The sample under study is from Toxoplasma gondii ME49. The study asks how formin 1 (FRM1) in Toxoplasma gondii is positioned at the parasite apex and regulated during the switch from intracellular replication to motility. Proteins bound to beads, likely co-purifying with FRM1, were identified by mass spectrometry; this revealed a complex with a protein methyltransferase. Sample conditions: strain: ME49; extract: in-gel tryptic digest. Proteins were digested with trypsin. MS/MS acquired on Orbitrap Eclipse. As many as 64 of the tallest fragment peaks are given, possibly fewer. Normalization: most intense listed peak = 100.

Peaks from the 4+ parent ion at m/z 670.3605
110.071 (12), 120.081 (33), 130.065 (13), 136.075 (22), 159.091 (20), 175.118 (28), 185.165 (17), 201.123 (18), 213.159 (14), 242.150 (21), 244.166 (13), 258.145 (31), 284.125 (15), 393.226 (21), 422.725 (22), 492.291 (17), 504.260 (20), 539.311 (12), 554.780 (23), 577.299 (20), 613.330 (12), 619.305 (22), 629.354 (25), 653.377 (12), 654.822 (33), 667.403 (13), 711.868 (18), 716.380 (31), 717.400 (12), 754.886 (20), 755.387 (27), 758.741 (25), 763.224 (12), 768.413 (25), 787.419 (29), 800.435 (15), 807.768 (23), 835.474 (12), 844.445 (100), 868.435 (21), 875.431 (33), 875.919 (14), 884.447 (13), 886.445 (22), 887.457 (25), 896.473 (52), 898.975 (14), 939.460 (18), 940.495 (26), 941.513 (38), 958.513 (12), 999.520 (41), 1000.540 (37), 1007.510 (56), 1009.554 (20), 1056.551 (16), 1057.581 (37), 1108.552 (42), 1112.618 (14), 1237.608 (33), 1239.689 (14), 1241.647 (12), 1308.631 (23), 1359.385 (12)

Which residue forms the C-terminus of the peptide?
The residue is arginine (R).

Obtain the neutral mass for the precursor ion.
The calculation (m/z − 1.00728) × 4 returns 2677.413 Da.

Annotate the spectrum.
175.118	y1
393.226	y3
492.291	y4
629.354	y5
716.380	y6
787.419	y7
844.445	y8
422.725	y8++
1007.510	y9
504.260	y9++
1108.552	y10
554.780	y10++
1237.608	y11
619.305	y11++
1308.631	y12
654.822	y12++
754.886	y14++
758.741	y22+++
807.768	y23+++
258.145	b3
1057.581	b11
768.413	b8-H2O
1239.689	b13-H2O
201.123	internal-VT
110.071	immonium H
120.081	immonium F
136.075	immonium Y
755.387	y14++ isotope

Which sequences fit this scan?
- SGLFAGRPVTALSLAETYGASHVAFR | 99%

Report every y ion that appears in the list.
y1, y3, y4, y5, y6, y7, y8, y9, y10, y11, y12, y14, y22 and y23.